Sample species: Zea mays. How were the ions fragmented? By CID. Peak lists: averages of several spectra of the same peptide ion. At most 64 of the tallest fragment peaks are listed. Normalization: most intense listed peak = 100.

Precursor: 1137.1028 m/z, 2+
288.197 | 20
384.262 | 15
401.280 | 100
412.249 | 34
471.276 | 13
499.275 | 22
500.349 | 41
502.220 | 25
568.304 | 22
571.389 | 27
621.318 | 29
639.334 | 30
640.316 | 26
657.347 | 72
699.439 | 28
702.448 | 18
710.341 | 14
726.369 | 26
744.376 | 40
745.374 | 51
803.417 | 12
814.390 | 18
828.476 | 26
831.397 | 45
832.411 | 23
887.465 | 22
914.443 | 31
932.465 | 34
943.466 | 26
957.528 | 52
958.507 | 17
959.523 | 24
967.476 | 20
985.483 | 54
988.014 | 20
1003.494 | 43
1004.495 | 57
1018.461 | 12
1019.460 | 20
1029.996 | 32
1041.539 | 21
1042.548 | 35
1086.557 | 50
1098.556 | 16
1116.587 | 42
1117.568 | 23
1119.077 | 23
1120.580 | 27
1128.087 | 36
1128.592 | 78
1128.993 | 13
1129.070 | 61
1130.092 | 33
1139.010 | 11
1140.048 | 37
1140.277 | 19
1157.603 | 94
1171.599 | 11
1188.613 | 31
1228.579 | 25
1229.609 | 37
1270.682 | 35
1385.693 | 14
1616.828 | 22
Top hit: LGQISSASSTALAEEEQAVLIR 0.99
Modifications: none
Monoisotopic mass: 2272.1911 Da
Matched intensity: 61%
Cleavages seen: 17 of 21
Annotation:
288.197 | 20 [y2]
384.262 | 15 [y3-17]
401.280 | 100 [y3]
412.249 | 34 [b4]
471.276 | 13 [n/a]
499.275 | 22 [b5]
500.349 | 41 [y4]
502.220 | 25 [n/a]
568.304 | 22 [b6-18]
571.389 | 27 [y5]
621.318 | 29 [n/a]
639.334 | 30 [b7-18]
640.316 | 26 [b7-17]
657.347 | 72 [b7]
699.439 | 28 [y6]
702.448 | 18 [n/a]
710.341 | 14 [n/a]
726.369 | 26 [b8-18]
744.376 | 40 [b8]
745.374 | 51 [n/a]
803.417 | 12 [a9]
814.390 | 18 [b9-17]
828.476 | 26 [y7]
831.397 | 45 [b9]
832.411 | 23 [b9 M+1]
887.465 | 22 [n/a]
914.443 | 31 [b10-18]
932.465 | 34 [b10]
943.466 | 26 [n/a]
957.528 | 52 [y8]
958.507 | 17 [n/a]
959.523 | 24 [n/a]
967.476 | 20 [n/a]
985.483 | 54 [b11-18]
988.014 | 20 [y19^2]
1003.494 | 43 [b11]
1004.495 | 57 [n/a]
1018.461 | 12 [n/a]
1019.460 | 20 [n/a]
1029.996 | 32 [n/a]
1041.539 | 21 [n/a]
1042.548 | 35 [n/a]
1086.557 | 50 [y9]
1098.556 | 16 [b12-18]
1116.587 | 42 [b12]
1117.568 | 23 [n/a]
1119.077 | 23 [n/a]
1120.580 | 27 [n/a]
1128.087 | 36 [precursor-18^2]
1128.592 | 78 [precursor-17^2]
1128.993 | 13 [n/a]
1129.070 | 61 [n/a]
1130.092 | 33 [n/a]
1139.010 | 11 [n/a]
1140.048 | 37 [n/a]
1140.277 | 19 [n/a]
1157.603 | 94 [y10]
1171.599 | 11 [n/a]
1188.613 | 31 [n/a]
1228.579 | 25 [n/a]
1229.609 | 37 [n/a]
1270.682 | 35 [y11]
1385.693 | 14 [n/a]
1616.828 | 22 [y15]